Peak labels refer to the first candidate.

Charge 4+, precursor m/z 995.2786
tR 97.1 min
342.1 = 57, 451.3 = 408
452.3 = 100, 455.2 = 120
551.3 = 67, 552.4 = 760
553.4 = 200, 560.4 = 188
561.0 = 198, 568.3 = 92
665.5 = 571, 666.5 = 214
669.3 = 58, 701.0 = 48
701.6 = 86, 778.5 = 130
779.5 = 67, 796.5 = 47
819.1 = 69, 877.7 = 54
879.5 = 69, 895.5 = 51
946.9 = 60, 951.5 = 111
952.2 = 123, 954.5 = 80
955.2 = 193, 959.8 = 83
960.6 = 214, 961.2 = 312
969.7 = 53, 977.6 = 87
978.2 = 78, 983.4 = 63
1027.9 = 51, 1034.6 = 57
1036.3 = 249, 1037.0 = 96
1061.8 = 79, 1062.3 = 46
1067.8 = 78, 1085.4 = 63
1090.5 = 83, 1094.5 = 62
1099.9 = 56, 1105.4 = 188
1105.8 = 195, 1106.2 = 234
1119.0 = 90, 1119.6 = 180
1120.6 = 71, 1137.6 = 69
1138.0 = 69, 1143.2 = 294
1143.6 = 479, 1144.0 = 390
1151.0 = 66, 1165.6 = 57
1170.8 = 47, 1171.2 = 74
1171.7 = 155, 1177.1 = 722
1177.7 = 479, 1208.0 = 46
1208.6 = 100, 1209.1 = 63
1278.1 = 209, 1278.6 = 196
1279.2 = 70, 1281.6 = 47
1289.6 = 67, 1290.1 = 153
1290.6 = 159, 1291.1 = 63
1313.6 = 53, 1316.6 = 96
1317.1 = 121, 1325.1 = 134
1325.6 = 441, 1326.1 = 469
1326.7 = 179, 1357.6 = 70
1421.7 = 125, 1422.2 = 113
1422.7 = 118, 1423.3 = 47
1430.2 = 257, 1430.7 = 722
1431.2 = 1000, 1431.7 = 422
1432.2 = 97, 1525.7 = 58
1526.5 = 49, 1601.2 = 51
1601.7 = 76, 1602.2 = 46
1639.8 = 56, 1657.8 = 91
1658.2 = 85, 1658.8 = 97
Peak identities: [(451.3, "y1 +K(tmtpro)"), (552.4, "y2 +T"), (665.5, "y3 +I"), (1119.6, "y7"), (560.4, "y7++"), (701.0, "y10++ +API"), (954.5, "y14++"), (1170.8, "y15++ +K(tmtpro)"), (951.5, "y20+++"), (1177.7, "y26+++"), (796.5, "b7"), (1525.7, "b14"), (1036.3, "b16++ +LK(tmtpro)"), (1208.6, "b19++ +DND"), (1290.1, "b20++ +Y"), (1325.6, "b21++ +A"), (1430.7, "b23++ +PI"), (1657.8, "b27++"), (778.5, "y4 or b7-H2O"), (452.3, "y1 isotope"), (553.4, "y2 isotope"), (666.5, "y3 isotope"), (1120.6, "y7 isotope"), (1526.5, "b14 isotope")]
ID: SFLTYIASEDGQNVLK(tmtpro)DNDYAPIPDEIITK(tmtpro)
Posterior probability: 99%
Also possible: nothing close
Theoretical neutral mass: 3977.0807 Da | Precursor mass error: +1.2 ppm | Share of listed intensity explained: 34% | Bond coverage: 13 of 29 | Organism: Streptomyces formicae | Precursor neutral mass: 3977.085 Da

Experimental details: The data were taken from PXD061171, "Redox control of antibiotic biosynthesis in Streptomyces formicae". Species sampled: Streptomyces formicae. Sample conditions: material: whole-cell biomass; medium: SFM agar; time: 5 days growth. The digesting enzyme was trypsin. Acquired on Orbitrap Eclipse with CID. The fragment scans are low resolution (about ±0.5 m/z).